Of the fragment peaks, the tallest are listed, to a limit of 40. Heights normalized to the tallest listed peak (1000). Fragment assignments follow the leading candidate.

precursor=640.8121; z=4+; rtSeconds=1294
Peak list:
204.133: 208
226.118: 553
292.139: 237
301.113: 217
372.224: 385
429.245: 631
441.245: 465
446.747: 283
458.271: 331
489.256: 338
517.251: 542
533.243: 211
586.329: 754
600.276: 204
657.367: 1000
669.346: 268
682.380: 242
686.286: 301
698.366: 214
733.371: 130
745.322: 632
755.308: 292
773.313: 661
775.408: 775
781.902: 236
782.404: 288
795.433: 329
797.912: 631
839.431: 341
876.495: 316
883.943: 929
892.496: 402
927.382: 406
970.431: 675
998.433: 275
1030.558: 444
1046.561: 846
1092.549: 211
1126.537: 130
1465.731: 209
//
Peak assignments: 204.133 (y2) | 372.224 (y4) | 429.245 (y5) | 682.380 (y8) | 795.433 (y9) | 892.496 (y10) | 446.747 (y10++) | 1046.561 (y12) | 669.346 (y15++) | 1465.731 (y17) | 733.371 (y17++) | 489.256 (y17+++) | 781.902 (y18++) | 686.286 (b7) | 773.313 (b8) | 927.382 (b10) | 998.433 (b11) | 755.308 (b8-H2O) | 745.322 (a8) | 970.431 (a11) | 226.118 (internal PGA) | 292.139 (internal PGH) | 301.113 (internal GEN) | 517.251 (internal PGAPGH) | 782.404 (y18++ isotope)
Matches: {"GDRGENGSPGAPGAPGHPGPP[+15.9949]GPVGPAGK": "tentative, 40%", "other": "tentative, 60%"}

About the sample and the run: Sample from Homo sapiens. Sample details: material: skin, hip; extract: insoluble ECM fraction (CNBr digest). The proteins had been digested by trypsin. Recorded on LTQ Orbitrap Velos.